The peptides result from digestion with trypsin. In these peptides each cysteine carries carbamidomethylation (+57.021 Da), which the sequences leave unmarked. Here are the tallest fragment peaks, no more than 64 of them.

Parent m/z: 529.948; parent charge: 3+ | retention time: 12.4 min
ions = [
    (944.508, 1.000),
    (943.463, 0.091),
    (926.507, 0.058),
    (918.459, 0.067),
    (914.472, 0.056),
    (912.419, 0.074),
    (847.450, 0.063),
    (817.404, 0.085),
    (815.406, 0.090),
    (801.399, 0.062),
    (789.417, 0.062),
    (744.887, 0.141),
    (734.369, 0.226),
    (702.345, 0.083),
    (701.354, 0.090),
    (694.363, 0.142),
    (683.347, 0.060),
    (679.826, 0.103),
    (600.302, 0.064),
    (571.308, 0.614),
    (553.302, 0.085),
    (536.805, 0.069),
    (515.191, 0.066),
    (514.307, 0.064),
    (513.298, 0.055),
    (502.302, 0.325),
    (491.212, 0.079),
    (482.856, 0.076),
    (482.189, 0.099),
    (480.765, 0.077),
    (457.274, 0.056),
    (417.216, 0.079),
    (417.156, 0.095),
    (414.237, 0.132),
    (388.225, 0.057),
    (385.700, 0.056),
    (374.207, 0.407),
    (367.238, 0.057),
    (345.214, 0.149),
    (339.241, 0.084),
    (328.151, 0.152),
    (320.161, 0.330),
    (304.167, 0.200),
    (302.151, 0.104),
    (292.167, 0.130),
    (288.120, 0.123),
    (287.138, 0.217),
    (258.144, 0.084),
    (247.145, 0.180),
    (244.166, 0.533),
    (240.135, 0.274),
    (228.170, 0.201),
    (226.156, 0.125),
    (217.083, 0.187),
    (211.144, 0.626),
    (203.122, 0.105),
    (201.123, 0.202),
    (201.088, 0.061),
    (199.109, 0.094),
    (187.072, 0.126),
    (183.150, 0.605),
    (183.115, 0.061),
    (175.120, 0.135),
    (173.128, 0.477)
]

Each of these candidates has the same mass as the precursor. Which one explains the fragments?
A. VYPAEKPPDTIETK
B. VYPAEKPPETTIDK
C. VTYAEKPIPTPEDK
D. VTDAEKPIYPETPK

Candidate D. Match counts for b and y ions: 1 for A, 1 for B, 4 for C and 10 for D.

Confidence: near certain, 99%
Ion assignments:
173.128	a2
183.115	b2-H2O
201.123	b2
226.156	y2-H2O
244.166	y2
288.120	internal TDA
328.151	internal PET
339.241	internal KPI
345.214	y3
374.207	internal PIY
491.212	internal YPET
502.302	internal KPIY
536.805	y9^2
553.302	y5-H2O
571.308	y5
600.302	internal PIYPE
694.363	y12^2
701.354	internal PIYPET
734.369	y6
744.887	y13^2
847.450	y7
926.507	y8-H2O
944.508	y8